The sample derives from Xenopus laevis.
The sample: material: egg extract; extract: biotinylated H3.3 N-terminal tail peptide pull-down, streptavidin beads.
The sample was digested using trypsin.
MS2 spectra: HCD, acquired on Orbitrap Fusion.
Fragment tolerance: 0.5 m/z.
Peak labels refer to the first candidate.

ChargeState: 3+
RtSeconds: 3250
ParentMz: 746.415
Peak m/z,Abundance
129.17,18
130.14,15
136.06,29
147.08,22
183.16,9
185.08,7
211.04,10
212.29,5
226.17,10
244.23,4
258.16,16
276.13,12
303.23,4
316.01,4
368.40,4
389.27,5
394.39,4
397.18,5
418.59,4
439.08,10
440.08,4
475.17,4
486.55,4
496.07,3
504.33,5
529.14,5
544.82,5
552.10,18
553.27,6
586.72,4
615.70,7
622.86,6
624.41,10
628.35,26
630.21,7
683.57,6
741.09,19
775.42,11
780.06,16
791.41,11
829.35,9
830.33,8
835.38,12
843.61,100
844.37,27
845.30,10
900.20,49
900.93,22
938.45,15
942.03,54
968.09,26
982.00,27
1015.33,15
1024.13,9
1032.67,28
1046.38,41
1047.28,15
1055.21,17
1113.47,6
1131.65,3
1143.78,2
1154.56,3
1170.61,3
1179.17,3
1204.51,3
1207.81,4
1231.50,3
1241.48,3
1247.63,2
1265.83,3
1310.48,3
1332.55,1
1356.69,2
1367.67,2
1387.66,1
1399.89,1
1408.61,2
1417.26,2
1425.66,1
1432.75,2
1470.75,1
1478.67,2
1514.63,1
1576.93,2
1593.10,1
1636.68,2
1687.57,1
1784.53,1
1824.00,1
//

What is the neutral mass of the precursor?
Taking the proton mass 1.00728 off the m/z and then multiplying by 3 gives 2236.223 Da.

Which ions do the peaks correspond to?
a1 or y1-H2O 129.17; immonium Y 136.06; y1 147.08; y2-H2O 258.16; y2 276.13; y3 439.08; y3 13C 440.08; y4 552.10; y4 13C 553.27; y10²⁺ or b10²⁺ 624.41; b6 775.42; b14²⁺ 843.61; b15²⁺ 900.20; b16²⁺ 982.00; b17²⁺ 1046.38

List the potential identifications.
RIQTYLQSTRPIIDLYEK
P(correct): 0.99
Runners-up: none found

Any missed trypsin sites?
No cut occurred after R1, so the count is 1.

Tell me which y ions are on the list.
y1, y2, y3 and y4.